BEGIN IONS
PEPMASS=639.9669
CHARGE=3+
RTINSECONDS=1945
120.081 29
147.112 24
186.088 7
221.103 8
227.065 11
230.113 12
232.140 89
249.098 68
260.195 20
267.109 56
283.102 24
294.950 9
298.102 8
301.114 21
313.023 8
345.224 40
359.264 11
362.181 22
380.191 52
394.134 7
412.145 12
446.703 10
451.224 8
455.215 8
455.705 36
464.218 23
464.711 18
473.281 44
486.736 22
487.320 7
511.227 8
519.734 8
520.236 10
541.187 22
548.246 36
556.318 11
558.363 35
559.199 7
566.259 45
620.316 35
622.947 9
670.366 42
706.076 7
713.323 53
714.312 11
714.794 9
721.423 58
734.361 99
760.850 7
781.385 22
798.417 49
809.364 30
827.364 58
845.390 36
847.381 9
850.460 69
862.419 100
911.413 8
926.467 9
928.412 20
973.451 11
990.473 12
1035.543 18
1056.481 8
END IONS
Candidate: EHIADFNTQQNM[+15.9949]QLGR
Confidence: 99%
Other possibilities: none in contention
Modified residues: oxidation on M12
Monoisotopic mass: 1916.8799 Da
Intensity explained: 69%
Bonds covered: 13 of 15
Precursor neutral mass: 1916.879 Da
Order not shown by the fragments: E1-H2, G15-R16
Ions assigned:
862.419 y7
734.361 y6
232.140 y2
249.098 b2-H2O
827.364 b7
267.109 b2
713.323 b6
380.191 b3
798.417 y7-CH4SO
566.259 b5
473.281 y4
670.366 y6-CH4SO
345.224 y3
845.390 y7-NH3
548.246 b5-H2O
455.705 b8-H2O++
620.316 y5
809.364 b7-H2O
120.081 immonium F
362.181 b3-H2O
928.412 b8
464.711 b8++
230.113 int TQ
990.473 y8
973.451 y8-NH3
556.318 y5-CH4SO
714.312 b12-H2O++
520.236 b9-H2O++ isotope
714.794 b12-NH3++
519.734 b9-H2O++
1056.481 b9
451.224 b4
760.850 y13-H2O++

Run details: Source organism: Homo sapiens. Protease for the digest: trypsin. Fragmentation mode: HCD.